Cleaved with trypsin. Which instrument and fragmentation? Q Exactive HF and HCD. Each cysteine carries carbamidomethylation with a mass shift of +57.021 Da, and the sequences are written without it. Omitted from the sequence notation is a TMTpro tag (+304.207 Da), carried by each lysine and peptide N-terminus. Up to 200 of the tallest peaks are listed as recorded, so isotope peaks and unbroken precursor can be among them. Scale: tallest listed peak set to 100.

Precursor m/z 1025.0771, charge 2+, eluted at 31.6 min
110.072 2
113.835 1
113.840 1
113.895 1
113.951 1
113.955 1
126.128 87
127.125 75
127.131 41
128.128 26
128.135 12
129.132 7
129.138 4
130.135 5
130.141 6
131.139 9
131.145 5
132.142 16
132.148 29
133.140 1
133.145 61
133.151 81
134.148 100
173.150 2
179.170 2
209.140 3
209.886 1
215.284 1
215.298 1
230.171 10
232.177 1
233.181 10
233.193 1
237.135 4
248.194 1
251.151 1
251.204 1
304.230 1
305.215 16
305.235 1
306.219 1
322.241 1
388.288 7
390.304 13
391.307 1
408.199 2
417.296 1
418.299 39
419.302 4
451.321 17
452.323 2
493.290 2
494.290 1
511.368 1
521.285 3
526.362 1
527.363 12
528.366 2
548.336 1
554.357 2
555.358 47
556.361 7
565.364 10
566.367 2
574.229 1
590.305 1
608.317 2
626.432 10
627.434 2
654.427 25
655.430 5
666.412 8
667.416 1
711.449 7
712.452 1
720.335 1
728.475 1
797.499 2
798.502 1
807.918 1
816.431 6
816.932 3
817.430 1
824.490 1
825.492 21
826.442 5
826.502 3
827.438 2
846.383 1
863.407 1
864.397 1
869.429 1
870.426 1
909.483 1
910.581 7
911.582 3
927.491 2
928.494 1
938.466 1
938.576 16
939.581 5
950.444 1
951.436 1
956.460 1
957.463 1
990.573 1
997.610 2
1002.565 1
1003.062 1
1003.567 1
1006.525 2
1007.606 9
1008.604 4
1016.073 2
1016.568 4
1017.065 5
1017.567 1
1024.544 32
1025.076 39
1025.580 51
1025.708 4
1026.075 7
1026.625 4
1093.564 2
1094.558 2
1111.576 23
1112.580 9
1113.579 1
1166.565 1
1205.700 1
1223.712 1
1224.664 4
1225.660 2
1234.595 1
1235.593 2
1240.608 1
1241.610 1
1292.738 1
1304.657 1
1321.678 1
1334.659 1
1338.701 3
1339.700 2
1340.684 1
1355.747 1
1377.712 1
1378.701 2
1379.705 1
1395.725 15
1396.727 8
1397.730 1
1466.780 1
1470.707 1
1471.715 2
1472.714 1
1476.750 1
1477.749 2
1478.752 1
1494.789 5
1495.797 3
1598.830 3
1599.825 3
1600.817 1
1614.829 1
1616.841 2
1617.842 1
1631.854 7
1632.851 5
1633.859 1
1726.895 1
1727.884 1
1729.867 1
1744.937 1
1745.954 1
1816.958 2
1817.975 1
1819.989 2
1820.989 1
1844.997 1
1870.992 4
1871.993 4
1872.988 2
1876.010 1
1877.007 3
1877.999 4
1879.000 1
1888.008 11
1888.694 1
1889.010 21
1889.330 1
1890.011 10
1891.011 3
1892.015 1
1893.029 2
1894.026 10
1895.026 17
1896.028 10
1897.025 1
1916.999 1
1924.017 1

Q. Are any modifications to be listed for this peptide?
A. No modifications to list.

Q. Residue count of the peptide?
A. Number of residues: 13.

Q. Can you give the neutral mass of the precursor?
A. Result 2048.140 Da; calc: (m/z − 1.00728) × 2.

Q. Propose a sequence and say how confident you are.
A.
1. LHVGNISPTCTNK (prob. 99%)

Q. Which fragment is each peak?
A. 110.072 (immonium H); 126.128 (tag reporter); 127.125 (tag reporter); 127.131 (tag reporter); 128.128 (tag reporter); 128.135 (tag reporter); 129.132 (tag reporter); 129.138 (tag reporter); 130.135 (tag reporter); 130.141 (tag reporter); 131.139 (tag reporter); 131.145 (tag reporter); 132.142 (tag reporter); 132.148 (tag reporter); 133.140 (tag reporter); 133.145 (tag reporter); 133.151 (tag reporter); 134.148 (tag reporter); 209.140 (internal HV-CO); 237.135 (internal HV); 305.215 (cleaved tag); 306.219 (cleaved tag isotope); 390.304 (a1); 391.307 (a1 isotope); 408.199 (internal HVGN); 418.299 (b1); 419.302 (b1 isotope); 451.321 (y1); 452.323 (y1 isotope); 527.363 (a2); 528.366 (a2 isotope); 548.336 (y2-NH3); 555.358 (b2); 556.361 (b2 isotope); 565.364 (y2); 566.367 (y2 isotope); 574.229 (internal PTCTN); 626.432 (a3); 627.434 (a3 isotope); 654.427 (b3); 655.430 (b3 isotope); 666.412 (y3); 667.416 (y3 isotope); 711.449 (b4); 712.452 (b4 isotope); 797.499 (a5); 798.502 (a5 isotope); 807.918 (y12-NH3++); 816.431 (y12++); 816.932 (y12++ isotope); 817.430 (y12++ 2nd isotope); 825.492 (b5); 826.442 (y4); 826.502 (b5 isotope); 827.438 (y4 isotope); 909.483 (y5-H2O); 910.581 (a6); 911.582 (a6 isotope); 927.491 (y5); 928.494 (y5 isotope); 938.576 (b6); 939.581 (b6 isotope); 1006.525 (y6-H2O); 1007.606 (b7-H2O); 1008.604 (b7-H2O isotope); 1016.073 (parent-H2O++); 1016.568 (parent-NH3++); 1017.065 (parent-NH3++ isotope); 1017.567 (parent-NH3++ 2nd isotope); 1025.076 (parent++); 1025.580 (parent++ isotope); 1026.075 (parent++ 2nd isotope); 1093.564 (y7-H2O); 1111.576 (y7); 1112.580 (y7 isotope); 1113.579 (y7 2nd isotope); 1205.700 (b9-H2O); 1223.712 (b9); 1224.664 (y8); 1225.660 (y8 isotope); 1321.678 (y9-NH3); 1338.701 (y9); 1339.700 (y9 isotope); 1377.712 (y10-H2O); 1378.701 (y10-NH3); 1379.705 (y10-NH3 isotope); 1395.725 (y10); 1396.727 (y10 isotope); 1397.730 (y10 2nd isotope); 1466.780 (b11-H2O); 1494.789 (y11); 1495.797 (y11 isotope); 1598.830 (b12); 1599.825 (b12 isotope); 1600.817 (b12 2nd isotope); 1614.829 (y12-NH3); 1631.854 (y12); 1632.851 (y12 isotope); 1633.859 (y12 2nd isotope)

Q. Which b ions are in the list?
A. b1, b2, b3, b4, b5, b6, b9 and b12.

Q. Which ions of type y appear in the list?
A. y1, y2, y3, y4, y5, y7, y8, y9, y10, y11 and y12.

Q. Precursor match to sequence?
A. +3.1 ppm, based on a calculated m/z of 1025.0740.